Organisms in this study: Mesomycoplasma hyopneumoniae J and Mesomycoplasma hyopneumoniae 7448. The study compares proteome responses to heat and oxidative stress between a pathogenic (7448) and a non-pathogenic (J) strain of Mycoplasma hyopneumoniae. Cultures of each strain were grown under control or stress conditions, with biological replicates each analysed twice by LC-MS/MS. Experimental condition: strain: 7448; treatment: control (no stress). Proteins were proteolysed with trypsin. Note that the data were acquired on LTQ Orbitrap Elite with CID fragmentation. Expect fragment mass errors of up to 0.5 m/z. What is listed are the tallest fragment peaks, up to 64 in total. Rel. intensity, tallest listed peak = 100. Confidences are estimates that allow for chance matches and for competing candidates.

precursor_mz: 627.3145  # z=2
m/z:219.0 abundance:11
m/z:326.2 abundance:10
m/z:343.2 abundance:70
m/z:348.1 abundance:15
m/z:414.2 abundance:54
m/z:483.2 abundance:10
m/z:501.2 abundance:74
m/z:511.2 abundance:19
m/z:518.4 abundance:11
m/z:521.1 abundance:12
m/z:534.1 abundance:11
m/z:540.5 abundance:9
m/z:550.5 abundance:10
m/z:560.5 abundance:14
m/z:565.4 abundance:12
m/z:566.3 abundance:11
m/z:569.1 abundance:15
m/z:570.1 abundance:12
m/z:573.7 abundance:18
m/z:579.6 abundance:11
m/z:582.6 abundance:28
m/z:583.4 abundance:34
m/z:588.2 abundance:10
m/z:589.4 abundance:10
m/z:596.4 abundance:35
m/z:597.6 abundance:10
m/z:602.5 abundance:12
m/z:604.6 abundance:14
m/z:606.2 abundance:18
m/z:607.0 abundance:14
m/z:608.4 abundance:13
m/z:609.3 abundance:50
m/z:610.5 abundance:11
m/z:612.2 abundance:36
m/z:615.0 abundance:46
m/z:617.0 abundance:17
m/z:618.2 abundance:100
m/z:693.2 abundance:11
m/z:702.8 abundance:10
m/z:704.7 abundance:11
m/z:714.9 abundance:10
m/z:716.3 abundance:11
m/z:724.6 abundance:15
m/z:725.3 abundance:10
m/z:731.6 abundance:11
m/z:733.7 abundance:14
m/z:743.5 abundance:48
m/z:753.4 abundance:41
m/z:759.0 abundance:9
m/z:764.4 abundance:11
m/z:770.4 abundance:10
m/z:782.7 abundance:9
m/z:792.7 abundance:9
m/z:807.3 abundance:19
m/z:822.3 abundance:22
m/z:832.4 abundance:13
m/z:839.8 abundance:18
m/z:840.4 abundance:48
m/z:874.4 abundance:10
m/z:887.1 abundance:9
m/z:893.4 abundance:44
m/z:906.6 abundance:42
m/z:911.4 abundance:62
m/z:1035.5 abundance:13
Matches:
- AFEYLESAPAR (prob. 99%)
Calculated mass: 1252.6088 Da | Precursor error: +4.5 ppm | Explained intensity: 51% | Cleavages seen: 6 of 10 | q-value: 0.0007 | Protein: Pyruvate dehydrogenase (pdhB, Q4AAL7) | Protein positions: 290-300 | Measured neutral mass: 1252.614 Da | Order not fixed by the main ion series: A1-F2, L5-E6, P9-R11
Fragment assignments:
m/z:219.0 abundance:11 id:b2+
m/z:326.2 abundance:10 id:y3-NH3+
m/z:343.2 abundance:70 id:y3+
m/z:348.1 abundance:15 id:b3+
m/z:414.2 abundance:54 id:y4+
m/z:483.2 abundance:10 id:a4+ or y5-H2O+
m/z:501.2 abundance:74 id:y5+
m/z:511.2 abundance:19 id:b4+
m/z:518.4 abundance:11 id:y9++
m/z:521.1 abundance:12 id:?
m/z:534.1 abundance:11 id:?
m/z:540.5 abundance:9 id:?
m/z:550.5 abundance:10 id:?
m/z:560.5 abundance:14 id:?
m/z:565.4 abundance:12 id:?
m/z:566.3 abundance:11 id:?
m/z:569.1 abundance:15 id:?
m/z:570.1 abundance:12 id:?
m/z:573.7 abundance:18 id:?
m/z:579.6 abundance:11 id:?
m/z:582.6 abundance:28 id:?
m/z:583.4 abundance:34 id:?
m/z:588.2 abundance:10 id:?
m/z:589.4 abundance:10 id:?
m/z:596.4 abundance:35 id:?
m/z:597.6 abundance:10 id:?
m/z:602.5 abundance:12 id:?
m/z:604.6 abundance:14 id:?
m/z:606.2 abundance:18 id:b5-H2O+
m/z:607.0 abundance:14 id:?
m/z:608.4 abundance:13 id:?
m/z:609.3 abundance:50 id:?
m/z:610.5 abundance:11 id:?
m/z:612.2 abundance:36 id:?
m/z:615.0 abundance:46 id:?
m/z:617.0 abundance:17 id:?
m/z:618.2 abundance:100 id:p-H2O++
m/z:693.2 abundance:11 id:?
m/z:702.8 abundance:10 id:?
m/z:704.7 abundance:11 id:?
m/z:714.9 abundance:10 id:?
m/z:716.3 abundance:11 id:?
m/z:724.6 abundance:15 id:?
m/z:725.3 abundance:10 id:a6+ or y7-H2O+
m/z:731.6 abundance:11 id:?
m/z:733.7 abundance:14 id:?
m/z:743.5 abundance:48 id:y7+
m/z:753.4 abundance:41 id:b6+
m/z:759.0 abundance:9 id:?
m/z:764.4 abundance:11 id:?
m/z:770.4 abundance:10 id:?
m/z:782.7 abundance:9 id:?
m/z:792.7 abundance:9 id:?
m/z:807.3 abundance:19 id:?
m/z:822.3 abundance:22 id:b7-H2O+
m/z:832.4 abundance:13 id:?
m/z:839.8 abundance:18 id:?
m/z:840.4 abundance:48 id:b7+
m/z:874.4 abundance:10 id:?
m/z:887.1 abundance:9 id:?
m/z:893.4 abundance:44 id:b8-H2O+
m/z:906.6 abundance:42 id:y8+
m/z:911.4 abundance:62 id:b8+
m/z:1035.5 abundance:13 id:y9+